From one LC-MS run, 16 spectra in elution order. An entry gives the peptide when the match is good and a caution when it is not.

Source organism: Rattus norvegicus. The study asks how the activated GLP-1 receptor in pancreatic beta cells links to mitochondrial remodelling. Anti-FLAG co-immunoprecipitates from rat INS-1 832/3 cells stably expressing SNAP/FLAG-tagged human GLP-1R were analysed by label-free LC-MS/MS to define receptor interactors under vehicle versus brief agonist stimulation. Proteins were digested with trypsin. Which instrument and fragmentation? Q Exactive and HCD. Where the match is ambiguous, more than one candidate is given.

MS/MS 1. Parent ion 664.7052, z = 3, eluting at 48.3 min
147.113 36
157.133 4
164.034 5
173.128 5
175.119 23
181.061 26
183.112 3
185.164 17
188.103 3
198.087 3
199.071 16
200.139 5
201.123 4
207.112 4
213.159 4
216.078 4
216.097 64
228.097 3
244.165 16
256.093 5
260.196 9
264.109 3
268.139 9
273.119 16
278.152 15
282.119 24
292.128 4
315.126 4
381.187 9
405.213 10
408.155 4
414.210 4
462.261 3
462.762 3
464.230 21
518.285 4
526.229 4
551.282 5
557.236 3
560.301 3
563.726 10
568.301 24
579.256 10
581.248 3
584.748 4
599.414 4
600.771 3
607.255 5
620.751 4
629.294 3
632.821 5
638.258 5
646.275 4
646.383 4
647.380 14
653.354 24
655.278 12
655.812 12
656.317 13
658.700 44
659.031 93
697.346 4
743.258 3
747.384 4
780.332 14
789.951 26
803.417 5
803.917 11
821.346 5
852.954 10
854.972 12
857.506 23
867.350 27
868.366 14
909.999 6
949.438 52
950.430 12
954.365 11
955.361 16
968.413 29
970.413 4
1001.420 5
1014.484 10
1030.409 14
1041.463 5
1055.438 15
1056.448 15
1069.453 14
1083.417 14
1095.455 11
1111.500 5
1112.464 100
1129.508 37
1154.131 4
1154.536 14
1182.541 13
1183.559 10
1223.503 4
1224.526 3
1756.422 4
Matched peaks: 175.119 y1 +R | 857.506 y7 | 789.951 y13^2+ | 414.210 b3 +QRE | 462.261 b7^2+ | 568.301 b9^2+ +PD | 632.821 b10^2+ +E | 697.346 b11^2+ +E | 803.417 b13^2+ +VL | 852.954 b14^2+ +V | 268.139 b2-NH3 | 658.700 precursor-H2O^3+ | 659.031 precursor-NH3^3+ | 462.762 b7^2+ 13C
Best candidate: QREPQKRPDEEVLVLR, probability 99%
Another precursor seems to contribute: SQGSTSNSDWMK [z=2] - 147.113 y1 | 216.097 b2 | 273.119 b3 | 278.152 y2 | 464.230 y3 | 579.256 y4 | 780.332 y6 | 968.413 y8 | 1055.438 y9 | 1112.464 y10

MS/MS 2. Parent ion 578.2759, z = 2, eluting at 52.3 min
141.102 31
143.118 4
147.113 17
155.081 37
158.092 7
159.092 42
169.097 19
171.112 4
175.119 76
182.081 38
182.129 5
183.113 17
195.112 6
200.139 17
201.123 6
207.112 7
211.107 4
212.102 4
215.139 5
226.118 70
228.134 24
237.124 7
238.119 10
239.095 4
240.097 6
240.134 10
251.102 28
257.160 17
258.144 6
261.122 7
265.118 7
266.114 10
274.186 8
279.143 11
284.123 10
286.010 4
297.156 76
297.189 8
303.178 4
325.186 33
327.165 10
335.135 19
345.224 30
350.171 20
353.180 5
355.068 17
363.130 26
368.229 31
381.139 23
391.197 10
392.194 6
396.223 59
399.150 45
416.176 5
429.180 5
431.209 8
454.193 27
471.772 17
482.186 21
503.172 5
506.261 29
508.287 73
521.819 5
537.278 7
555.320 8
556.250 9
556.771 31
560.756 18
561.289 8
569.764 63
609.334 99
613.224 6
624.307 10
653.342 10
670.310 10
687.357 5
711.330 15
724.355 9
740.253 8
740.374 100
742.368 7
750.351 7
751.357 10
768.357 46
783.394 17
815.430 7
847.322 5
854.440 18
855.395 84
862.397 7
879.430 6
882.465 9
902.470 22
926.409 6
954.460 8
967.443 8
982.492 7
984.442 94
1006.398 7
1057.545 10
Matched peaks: -
Best candidate: none found

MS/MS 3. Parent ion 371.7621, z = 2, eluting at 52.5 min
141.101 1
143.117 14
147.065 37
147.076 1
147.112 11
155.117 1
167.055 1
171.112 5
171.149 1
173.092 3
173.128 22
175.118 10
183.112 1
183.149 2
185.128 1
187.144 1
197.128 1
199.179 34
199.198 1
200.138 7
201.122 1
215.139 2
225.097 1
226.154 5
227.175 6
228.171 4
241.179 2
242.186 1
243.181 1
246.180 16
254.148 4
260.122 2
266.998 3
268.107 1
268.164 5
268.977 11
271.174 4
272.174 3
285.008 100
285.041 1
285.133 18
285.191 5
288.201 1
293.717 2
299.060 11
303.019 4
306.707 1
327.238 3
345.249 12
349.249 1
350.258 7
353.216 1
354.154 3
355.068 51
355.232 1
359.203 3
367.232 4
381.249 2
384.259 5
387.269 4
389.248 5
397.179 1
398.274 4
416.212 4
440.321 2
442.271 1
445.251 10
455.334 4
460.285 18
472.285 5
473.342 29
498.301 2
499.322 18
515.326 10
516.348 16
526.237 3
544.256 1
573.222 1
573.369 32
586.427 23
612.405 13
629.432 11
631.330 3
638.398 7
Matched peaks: 147.112 y1 +K | 246.180 y2 +V | 345.249 y3 +V | 473.342 y4 +K | 629.432 y6 +GV | 171.112 b2 +LG | 398.274 b4 +VK | 228.171 y2-H2O | 327.238 y3-H2O | 455.334 y4-H2O | 612.405 y6-NH3 | 306.707 y6-NH3^2+ | 381.249 b4-NH3 | 143.117 a2 | 242.186 a3
Best candidate: LGVKVVK, probability 90%

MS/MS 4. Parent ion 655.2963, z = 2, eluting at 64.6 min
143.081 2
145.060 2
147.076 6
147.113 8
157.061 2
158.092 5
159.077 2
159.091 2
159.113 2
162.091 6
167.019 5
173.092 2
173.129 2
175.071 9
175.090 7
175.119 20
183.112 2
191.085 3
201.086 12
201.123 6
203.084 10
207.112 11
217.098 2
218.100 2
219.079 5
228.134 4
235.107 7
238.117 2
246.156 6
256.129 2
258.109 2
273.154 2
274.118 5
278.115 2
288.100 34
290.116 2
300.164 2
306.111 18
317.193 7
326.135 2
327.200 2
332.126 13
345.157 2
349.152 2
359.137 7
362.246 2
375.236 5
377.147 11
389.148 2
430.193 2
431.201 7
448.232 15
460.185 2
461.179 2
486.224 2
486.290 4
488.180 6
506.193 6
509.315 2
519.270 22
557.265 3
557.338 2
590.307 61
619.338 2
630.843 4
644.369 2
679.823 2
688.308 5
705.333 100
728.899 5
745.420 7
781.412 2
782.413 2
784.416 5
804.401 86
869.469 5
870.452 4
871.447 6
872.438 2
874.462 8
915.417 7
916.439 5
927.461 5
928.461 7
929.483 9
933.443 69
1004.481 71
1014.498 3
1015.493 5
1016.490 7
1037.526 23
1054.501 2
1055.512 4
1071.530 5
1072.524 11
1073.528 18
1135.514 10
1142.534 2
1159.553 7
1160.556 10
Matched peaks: -
Best candidate: no confident match

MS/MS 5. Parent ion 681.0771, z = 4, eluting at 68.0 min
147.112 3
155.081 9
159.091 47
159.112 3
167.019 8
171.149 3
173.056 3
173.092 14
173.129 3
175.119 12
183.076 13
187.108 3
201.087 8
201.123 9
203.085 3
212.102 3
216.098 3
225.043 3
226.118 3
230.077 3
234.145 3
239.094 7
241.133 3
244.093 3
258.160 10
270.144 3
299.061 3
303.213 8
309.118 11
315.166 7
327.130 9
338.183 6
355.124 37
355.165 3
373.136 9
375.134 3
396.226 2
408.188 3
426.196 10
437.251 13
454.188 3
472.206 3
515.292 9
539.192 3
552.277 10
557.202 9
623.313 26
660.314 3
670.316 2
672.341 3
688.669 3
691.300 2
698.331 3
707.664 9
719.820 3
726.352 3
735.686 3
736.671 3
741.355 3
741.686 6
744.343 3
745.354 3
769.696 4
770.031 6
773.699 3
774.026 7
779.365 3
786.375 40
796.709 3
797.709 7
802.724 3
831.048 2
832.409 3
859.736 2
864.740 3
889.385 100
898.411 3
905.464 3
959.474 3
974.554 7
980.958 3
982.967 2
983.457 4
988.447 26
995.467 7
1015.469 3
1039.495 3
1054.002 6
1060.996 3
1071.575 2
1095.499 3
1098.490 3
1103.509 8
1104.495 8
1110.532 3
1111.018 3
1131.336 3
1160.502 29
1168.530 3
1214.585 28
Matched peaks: -
Best candidate: unidentified
Part of the spectrum fits: EAGDVCYADVYR [z=2] - 175.119 y1 | 201.087 b2 | 338.183 y2 | 373.136 b4 | 437.251 y3 | 472.206 b5 | 552.277 y4 | 623.313 y5 | 786.375 y6 | 889.385 y7 | 1160.502 y10

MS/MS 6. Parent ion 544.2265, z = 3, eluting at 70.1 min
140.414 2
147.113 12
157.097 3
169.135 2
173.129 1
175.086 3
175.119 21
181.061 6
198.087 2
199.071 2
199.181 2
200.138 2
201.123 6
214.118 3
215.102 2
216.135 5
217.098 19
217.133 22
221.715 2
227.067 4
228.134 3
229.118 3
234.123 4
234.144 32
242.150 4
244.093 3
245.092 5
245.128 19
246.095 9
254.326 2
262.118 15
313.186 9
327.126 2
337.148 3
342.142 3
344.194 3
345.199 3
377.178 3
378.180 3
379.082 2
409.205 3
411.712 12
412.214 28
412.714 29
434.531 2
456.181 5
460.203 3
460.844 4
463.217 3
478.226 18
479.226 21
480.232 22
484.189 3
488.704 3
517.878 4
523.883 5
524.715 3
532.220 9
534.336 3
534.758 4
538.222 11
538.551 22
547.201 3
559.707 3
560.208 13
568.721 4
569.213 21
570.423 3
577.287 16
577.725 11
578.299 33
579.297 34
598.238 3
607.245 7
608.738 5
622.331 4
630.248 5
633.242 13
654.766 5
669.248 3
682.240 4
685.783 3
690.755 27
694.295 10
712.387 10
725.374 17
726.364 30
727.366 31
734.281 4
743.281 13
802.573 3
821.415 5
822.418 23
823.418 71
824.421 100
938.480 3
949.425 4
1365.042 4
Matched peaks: -
Best candidate: unassigned

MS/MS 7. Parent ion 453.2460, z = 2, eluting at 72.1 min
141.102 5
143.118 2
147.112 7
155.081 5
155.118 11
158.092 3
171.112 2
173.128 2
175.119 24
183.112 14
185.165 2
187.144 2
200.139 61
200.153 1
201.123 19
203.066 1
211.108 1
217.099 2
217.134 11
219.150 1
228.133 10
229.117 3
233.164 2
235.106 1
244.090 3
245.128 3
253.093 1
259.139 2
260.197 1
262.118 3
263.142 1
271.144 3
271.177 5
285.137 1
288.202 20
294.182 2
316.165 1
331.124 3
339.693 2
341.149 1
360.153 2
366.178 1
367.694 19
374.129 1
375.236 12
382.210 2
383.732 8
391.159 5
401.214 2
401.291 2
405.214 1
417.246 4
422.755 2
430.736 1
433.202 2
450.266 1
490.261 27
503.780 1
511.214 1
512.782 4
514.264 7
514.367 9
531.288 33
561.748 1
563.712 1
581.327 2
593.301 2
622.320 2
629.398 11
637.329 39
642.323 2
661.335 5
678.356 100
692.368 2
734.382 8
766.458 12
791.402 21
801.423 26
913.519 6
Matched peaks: 175.119 y1 +R | 288.202 y2 +L | 417.246 y3 +E | 531.288 y4 +N | 678.356 y5 +F | 228.133 b2 +NL | 158.092 y1-NH3 | 271.177 y2-NH3 | 514.264 y4-NH3 | 661.335 y5-NH3 | 211.108 b2-NH3 | 200.139 a2 | 244.090 NE internal | 262.118 FN internal | 391.159 FNE internal
Best candidate: NLFNELR, probability 85%; alternatively another sequence or form, probability 15%

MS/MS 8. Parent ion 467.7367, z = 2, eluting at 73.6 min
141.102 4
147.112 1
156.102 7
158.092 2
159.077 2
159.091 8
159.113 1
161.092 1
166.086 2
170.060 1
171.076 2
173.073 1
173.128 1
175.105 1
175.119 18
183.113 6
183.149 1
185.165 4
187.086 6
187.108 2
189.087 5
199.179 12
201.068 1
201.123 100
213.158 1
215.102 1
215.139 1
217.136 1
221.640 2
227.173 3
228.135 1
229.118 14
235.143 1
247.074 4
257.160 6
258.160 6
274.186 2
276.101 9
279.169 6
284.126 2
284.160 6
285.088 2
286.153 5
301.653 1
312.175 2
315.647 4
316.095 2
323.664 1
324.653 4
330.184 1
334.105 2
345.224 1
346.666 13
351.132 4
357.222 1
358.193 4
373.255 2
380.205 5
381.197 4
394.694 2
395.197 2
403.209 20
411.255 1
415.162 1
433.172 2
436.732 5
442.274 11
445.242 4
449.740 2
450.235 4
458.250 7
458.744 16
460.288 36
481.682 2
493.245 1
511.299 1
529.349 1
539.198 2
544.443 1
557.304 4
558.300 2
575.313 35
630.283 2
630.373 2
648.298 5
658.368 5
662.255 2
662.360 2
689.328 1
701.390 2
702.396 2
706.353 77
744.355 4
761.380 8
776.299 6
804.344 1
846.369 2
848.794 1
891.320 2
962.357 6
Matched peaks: 175.119 y1 +R | 274.186 y2 +V | 373.255 y3 +V | 460.288 y4 +S | 575.313 y5 +D | 706.353 y6 +M | 229.118 b2 +DI | 158.092 y1-NH3 | 257.160 y2-NH3 | 442.274 y4-H2O | 221.640 y4-H2O^2+ | 557.304 y5-H2O | 689.328 y6-NH3 | 201.123 a2 | 159.113 SV-CO internal | 187.108 SV internal | 247.074 MD internal | 316.095 MDS-H2O internal | 334.105 MDS internal | 433.172 MDSV internal
Best candidate: DIMDSVVR, probability 98%

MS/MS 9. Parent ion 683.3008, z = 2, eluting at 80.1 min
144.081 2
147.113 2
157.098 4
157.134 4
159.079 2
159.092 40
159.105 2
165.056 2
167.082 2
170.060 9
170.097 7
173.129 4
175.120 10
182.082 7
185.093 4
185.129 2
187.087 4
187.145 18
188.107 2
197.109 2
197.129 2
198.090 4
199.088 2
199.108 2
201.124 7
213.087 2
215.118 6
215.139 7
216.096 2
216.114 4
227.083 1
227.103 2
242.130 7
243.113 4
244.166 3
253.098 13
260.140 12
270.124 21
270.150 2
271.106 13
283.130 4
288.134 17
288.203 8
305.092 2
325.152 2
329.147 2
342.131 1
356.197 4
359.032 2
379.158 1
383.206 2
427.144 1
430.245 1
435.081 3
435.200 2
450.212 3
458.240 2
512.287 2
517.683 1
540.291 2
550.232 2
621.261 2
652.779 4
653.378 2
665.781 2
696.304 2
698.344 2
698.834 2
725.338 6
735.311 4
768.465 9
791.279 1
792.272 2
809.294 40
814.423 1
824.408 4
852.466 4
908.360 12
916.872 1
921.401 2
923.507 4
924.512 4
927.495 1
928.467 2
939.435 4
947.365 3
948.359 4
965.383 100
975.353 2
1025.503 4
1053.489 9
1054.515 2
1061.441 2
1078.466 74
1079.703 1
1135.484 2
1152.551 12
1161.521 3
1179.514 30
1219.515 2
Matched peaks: -
Best candidate: unknown

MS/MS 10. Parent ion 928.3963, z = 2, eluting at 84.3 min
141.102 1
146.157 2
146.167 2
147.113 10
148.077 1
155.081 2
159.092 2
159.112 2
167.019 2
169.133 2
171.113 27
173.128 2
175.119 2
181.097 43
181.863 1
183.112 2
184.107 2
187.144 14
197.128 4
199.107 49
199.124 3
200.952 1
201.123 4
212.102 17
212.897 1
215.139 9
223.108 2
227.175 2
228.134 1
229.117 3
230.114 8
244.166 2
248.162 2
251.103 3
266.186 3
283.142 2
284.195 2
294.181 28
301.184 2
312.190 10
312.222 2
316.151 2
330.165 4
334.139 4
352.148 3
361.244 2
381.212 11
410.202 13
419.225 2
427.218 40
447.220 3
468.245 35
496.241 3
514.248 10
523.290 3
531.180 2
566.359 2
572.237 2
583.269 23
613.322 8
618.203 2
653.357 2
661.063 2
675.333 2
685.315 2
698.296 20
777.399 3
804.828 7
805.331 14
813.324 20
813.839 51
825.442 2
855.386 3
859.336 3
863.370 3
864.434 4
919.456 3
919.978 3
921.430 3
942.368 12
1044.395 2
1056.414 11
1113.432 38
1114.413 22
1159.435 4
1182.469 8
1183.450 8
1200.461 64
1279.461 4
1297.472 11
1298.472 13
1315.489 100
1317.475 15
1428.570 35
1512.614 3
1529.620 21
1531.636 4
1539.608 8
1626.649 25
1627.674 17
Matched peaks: -
Best candidate: unidentified

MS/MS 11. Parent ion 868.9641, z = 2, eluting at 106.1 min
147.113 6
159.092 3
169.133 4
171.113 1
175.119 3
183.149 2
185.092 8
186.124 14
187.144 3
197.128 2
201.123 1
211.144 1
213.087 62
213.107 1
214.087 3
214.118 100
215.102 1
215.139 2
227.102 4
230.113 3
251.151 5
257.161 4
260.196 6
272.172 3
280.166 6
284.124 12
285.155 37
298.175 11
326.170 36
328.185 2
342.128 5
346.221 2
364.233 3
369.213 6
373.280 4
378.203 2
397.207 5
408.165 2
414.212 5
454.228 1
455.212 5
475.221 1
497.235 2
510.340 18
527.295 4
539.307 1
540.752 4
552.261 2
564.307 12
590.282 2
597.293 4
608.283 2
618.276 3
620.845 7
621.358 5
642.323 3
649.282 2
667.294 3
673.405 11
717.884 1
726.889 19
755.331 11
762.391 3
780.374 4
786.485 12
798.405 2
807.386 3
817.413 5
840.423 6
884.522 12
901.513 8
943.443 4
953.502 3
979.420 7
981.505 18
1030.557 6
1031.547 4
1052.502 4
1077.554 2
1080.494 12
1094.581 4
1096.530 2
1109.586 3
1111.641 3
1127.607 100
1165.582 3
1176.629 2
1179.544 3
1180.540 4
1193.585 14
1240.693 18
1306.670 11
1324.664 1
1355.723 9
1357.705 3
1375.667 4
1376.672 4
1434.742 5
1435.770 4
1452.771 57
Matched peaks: -
Best candidate: not identified

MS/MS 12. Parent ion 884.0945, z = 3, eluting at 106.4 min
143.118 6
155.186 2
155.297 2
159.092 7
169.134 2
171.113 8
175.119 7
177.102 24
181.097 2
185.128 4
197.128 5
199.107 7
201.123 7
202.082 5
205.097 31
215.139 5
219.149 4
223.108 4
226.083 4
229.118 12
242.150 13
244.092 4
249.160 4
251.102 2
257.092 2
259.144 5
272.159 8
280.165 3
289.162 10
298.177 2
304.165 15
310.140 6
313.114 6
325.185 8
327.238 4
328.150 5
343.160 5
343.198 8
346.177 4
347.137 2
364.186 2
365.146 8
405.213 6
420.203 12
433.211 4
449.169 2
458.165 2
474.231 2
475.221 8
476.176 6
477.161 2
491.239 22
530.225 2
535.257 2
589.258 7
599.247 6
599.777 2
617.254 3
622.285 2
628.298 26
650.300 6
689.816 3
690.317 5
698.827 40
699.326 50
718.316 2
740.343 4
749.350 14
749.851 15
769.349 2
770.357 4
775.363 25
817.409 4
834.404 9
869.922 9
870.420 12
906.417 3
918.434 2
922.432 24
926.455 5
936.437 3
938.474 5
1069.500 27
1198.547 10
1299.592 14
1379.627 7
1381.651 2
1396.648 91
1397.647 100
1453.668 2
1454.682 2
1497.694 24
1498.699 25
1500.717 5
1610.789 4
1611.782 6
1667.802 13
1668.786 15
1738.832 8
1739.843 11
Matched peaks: -
Best candidate: no peptide assigned

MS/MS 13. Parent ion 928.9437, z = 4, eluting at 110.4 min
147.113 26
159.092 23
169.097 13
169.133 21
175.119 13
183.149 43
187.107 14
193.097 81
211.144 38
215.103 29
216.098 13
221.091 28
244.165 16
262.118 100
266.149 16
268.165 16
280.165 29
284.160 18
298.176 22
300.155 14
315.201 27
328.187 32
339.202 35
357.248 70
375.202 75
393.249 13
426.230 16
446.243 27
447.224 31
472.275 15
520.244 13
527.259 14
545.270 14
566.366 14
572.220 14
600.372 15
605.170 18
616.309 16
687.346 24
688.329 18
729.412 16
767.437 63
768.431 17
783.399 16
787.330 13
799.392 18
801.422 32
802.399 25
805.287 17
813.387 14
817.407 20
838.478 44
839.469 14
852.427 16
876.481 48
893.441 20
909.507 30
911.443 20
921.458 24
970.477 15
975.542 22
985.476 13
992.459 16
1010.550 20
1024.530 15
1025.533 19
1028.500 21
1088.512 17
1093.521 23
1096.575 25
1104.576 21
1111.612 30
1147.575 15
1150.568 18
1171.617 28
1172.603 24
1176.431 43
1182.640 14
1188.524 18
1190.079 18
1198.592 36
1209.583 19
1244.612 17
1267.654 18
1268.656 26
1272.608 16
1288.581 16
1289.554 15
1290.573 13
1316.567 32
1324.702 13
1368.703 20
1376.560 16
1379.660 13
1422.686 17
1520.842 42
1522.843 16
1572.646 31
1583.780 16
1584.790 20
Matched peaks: -
Best candidate: no reliable match

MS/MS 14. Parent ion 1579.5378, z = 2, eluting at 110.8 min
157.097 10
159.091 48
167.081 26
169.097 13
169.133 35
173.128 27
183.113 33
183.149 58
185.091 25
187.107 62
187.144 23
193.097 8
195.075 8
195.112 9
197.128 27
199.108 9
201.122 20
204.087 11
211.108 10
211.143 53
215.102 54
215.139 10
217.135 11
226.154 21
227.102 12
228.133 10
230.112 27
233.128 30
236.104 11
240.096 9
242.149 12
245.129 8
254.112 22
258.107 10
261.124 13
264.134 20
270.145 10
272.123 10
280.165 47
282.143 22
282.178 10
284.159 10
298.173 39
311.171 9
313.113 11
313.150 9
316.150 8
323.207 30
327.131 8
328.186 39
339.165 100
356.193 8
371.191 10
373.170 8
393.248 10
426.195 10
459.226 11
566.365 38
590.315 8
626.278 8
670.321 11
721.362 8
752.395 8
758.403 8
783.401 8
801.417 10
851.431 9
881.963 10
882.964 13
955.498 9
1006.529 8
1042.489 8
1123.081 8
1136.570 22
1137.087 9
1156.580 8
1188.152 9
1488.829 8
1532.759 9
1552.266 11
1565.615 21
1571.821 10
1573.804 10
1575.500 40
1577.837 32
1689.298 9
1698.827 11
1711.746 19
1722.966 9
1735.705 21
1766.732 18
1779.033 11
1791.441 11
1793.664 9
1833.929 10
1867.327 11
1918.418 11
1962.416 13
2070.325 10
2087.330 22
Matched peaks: -
Best candidate: none found

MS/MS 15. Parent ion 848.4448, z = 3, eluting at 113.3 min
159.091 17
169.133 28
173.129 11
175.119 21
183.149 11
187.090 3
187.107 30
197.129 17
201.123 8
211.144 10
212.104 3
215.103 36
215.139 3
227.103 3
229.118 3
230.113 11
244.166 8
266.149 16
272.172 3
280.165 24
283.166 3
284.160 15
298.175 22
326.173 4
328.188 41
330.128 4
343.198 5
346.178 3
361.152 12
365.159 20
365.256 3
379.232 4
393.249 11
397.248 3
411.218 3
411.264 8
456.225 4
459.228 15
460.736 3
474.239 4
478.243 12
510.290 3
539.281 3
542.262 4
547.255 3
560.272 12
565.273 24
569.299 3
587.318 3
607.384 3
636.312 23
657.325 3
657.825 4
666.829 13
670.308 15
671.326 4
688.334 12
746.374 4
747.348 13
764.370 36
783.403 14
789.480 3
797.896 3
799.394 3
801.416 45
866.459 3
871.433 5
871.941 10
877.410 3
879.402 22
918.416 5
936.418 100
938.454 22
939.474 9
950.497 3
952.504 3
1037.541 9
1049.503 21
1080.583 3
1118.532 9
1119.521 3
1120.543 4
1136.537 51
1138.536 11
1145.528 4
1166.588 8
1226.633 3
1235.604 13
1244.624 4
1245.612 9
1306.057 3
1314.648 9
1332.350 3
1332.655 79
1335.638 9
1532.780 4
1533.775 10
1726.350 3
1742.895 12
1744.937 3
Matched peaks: -
Best candidate: unknown

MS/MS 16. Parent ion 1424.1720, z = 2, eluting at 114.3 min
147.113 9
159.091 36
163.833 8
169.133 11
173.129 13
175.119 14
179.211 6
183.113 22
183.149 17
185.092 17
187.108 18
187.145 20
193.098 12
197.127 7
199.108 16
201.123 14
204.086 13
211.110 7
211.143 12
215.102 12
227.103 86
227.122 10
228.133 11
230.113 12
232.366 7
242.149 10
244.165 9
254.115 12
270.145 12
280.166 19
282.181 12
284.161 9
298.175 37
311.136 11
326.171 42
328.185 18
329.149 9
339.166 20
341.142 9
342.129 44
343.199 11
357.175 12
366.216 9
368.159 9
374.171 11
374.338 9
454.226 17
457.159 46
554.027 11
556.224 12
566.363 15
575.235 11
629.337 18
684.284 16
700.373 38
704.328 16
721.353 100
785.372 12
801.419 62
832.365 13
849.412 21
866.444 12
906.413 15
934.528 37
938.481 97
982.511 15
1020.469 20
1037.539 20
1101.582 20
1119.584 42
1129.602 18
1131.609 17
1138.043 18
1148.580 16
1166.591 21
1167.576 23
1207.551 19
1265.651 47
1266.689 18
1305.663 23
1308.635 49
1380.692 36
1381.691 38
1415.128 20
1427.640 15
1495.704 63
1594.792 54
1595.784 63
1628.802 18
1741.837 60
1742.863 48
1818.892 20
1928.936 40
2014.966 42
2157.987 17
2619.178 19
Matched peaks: -
Best candidate: unknown